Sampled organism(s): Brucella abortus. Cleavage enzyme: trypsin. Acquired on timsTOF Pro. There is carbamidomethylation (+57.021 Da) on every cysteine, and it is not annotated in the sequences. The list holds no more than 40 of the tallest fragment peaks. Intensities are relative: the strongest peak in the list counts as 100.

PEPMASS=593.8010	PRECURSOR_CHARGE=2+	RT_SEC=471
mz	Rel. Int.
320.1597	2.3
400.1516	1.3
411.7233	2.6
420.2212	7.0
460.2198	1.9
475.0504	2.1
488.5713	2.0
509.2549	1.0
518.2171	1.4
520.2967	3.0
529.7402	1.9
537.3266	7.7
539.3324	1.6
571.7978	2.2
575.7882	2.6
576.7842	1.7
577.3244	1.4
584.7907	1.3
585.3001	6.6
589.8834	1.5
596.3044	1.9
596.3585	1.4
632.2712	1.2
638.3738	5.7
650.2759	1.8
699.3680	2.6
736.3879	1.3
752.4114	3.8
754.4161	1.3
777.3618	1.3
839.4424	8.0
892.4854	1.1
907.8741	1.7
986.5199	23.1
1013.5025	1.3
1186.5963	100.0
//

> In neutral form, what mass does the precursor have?
Computed: 1185.587 Da. Method: (m/z − 1.00728) × 2.

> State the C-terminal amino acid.
That is arginine (R).

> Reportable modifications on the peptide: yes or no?
Nope.

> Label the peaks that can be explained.
ion	m/z
a(3)	320.16
y(7)^2	420.22
y(4)-NH3	520.30
y(4)	537.33
prec-H2O^2	584.79
prec-NH3^2	585.30
b(6)-H2O	632.27
y(5)	638.37
b(6)	650.28
y(6)	752.41
y(7)	839.44
y(8)	986.52
prec	1186.60

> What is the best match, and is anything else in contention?
#1 AEFSNTPHKR [99%]

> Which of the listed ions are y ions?
y4, y5, y6, y7 and y8.